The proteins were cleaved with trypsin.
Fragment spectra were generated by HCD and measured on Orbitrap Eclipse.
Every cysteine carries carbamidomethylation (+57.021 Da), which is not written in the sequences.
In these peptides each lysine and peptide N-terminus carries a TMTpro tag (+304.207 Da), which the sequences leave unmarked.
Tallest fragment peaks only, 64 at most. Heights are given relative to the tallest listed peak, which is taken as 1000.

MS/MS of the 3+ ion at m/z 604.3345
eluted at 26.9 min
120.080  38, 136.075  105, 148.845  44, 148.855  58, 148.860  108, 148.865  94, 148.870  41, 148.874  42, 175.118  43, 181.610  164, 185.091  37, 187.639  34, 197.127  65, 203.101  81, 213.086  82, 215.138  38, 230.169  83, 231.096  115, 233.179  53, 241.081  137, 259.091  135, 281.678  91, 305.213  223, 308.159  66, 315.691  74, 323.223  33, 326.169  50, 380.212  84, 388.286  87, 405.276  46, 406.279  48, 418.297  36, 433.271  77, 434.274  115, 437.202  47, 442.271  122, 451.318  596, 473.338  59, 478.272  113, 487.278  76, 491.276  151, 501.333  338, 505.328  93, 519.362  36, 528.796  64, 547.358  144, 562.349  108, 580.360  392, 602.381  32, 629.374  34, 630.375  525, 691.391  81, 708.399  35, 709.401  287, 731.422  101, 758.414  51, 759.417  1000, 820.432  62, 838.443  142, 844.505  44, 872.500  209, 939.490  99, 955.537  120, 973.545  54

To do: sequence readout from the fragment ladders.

At charge 3+, a precursor m/z of 604.3345 gives a neutral mass of 1809.982 Da.

Reading from the C-terminal end, the y series starts at water plus a proton (19.018):
y1 451.318: +432.300 = K(+304.21)
y2 580.360: +129.042 = E
y3 709.401: +129.041 = E
y4 838.443: +129.042 = E
y5 939.490: +101.047 = T
From the final y ion to the full peptide (MH+): 871.50 = a gap (residues unknown)

Start at 1.007 (a proton) and follow the b series from the N-terminus:
b2 501.333: +500.326 = a gap (could be P + V, after taking off the terminal +304.21, in either order)
b3 630.375: +129.042 = E
b4 759.417: +129.042 = E
b5 872.500: +113.083 = L/I
b6 973.545: +101.045 = T

These singly charged ions give only part of the sequence: (500.326 Da)EELTEEEK. Mass does not tell L from I, so L stands for either.

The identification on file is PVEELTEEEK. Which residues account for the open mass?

(tmtpro)-PV accounts for the 500.326 gap (calc. 500.328).
Peptide mass: 1809.986 Da (calculated).

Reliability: 99%
Assigned peaks: [(197.13, "int. LT-H2O"), (203.10, "int. TE-CO"), (213.09, "int. TE-H2O"), (215.14, "int. LT"), (231.10, "int. TE"), (241.08, "int. EE-H2O"), (259.09, "int. EE"), (281.68, "y2-H2O++"), (305.21, "whole tag"), (451.32, "y1"), (473.34, "a2"), (501.33, "b2"), (562.35, "y2-H2O"), (580.36, "y2"), (602.38, "a3"), (630.38, "b3"), (691.39, "y3-H2O"), (709.40, "y3"), (731.42, "a4"), (759.42, "b4"), (820.43, "y4-H2O"), (838.44, "y4"), (844.51, "a5"), (872.50, "b5"), (939.49, "y5"), (955.54, "b6-H2O"), (973.55, "b6")]